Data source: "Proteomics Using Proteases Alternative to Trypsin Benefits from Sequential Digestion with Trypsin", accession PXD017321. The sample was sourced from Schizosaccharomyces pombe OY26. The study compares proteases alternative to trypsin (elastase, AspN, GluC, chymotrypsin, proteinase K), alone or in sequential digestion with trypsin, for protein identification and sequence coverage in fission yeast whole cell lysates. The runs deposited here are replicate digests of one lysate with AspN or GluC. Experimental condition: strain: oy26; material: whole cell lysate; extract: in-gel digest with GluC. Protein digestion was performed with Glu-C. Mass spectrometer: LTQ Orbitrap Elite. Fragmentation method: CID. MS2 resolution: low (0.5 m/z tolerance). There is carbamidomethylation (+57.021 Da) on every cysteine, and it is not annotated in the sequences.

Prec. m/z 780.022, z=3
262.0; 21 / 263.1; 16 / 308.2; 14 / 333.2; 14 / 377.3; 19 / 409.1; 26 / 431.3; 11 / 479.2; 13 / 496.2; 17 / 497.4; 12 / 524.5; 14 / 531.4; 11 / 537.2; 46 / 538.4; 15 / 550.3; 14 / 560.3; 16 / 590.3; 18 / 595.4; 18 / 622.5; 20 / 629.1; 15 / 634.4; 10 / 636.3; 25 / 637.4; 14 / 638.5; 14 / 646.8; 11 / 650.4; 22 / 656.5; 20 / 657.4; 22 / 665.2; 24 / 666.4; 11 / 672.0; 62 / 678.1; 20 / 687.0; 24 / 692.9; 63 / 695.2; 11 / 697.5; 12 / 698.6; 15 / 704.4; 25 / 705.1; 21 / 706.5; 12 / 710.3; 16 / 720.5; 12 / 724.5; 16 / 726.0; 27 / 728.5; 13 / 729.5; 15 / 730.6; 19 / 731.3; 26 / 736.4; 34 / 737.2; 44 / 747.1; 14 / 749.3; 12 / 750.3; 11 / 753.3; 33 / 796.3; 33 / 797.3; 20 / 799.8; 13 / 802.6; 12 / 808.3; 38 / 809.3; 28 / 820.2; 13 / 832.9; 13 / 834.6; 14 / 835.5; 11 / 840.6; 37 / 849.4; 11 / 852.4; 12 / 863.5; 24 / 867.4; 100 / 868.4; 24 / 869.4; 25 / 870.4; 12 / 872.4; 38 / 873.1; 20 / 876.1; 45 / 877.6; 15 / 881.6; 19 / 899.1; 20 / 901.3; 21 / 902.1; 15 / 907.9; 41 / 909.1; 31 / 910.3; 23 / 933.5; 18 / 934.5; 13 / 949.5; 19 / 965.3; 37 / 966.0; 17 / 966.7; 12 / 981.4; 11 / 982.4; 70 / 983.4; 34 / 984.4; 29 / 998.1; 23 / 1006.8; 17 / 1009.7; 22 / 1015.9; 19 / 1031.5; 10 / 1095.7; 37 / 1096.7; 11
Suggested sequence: FDNFAKGTKSM(ox)LDACVKTCE
P(correct): 0.99
Matched intensity: 32%
Backbone bonds with an ion: 13 of 19
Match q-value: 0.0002
From protein: Phosphoglycerate kinase (pgk1, O60101)
Species: Schizosaccharomyces pombe
Measured neutral mass: 2337.044 Da
Annotated peaks: 308.2 = y2+, 409.1 = y3+, 537.2 = y4+, 636.3 = y5+, 796.3 = y6+, 867.4 = y7+, 982.4 = y8+, 665.2 = y11++, 729.5 = y12++, 808.3 = y14++, 872.4 = y15++, 907.9 = y16++, 692.9 = y18+++, 736.4 = b13++, 849.4 = y7-H2O+, 965.3 = b17++ or y8-NH3+, 538.4 = y4+ isotope, 797.3 = y6+ isotope, 868.4 = y7+ isotope, 983.4 = y8+ isotope